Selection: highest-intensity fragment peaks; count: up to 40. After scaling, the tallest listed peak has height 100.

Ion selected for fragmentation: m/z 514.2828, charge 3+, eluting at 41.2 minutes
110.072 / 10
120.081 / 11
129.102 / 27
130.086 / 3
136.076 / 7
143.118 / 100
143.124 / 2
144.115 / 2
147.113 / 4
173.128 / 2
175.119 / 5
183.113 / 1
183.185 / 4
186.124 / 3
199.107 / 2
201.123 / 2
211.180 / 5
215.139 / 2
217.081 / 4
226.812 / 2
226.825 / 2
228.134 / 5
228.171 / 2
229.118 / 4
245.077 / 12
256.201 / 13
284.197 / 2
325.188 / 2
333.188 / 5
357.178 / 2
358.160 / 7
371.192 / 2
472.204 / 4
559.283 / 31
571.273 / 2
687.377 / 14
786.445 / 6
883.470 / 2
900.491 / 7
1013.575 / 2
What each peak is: a1+ 143.118 | y1+ 175.119 | int ID-CO 201.123 | int DE-CO 217.081 | int LN 228.134 | int VK 228.171 | int ID 229.118 | int DE 245.077 | a2+ 256.201 | b2+ 284.197 | y3+ 333.188 | int ELN 357.178 | int IDE 358.160 | int DELN 472.204 | y5+ 559.283 | y6+ 687.377 | y7+ 786.445 | y8-NH3+ 883.470 | y8+ 900.491 | y9+ 1013.575
Putative peptide: [+57.0215]-IIDELNVKPEGTR
Match confidence: likely
Observed mass: 1539.827 Da

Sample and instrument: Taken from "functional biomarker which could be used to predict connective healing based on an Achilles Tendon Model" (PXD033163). The biological material was derived from Homo sapiens. Sample details: material: Achilles tendon biopsy; clinical group: acute Achilles tendon rupture; method: C18 nanoLC, Q Exactive HF, data-dependent HCD. Proteins were subjected to digestion with trypsin. Fragmented by HCD.